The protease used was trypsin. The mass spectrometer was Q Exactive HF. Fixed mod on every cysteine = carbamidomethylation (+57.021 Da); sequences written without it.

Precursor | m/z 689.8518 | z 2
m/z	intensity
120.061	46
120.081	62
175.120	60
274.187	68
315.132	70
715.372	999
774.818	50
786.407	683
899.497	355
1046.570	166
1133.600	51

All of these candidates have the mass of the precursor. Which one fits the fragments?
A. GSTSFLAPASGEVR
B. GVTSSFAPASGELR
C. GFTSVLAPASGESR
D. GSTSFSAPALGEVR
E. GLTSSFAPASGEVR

Pick A, GSTSFLAPASGEVR. Matched b and y ions: 7 for A, 1 for B, 1 for C, 5 for D and 4 for E.

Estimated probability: 0.99
Peak labels:
y7 715.37
y8 786.41
y9 899.50
y10 1046.57
b4-H2O 315.13
y2 274.19
imm(F) 120.08
y1 175.12
y11 1133.60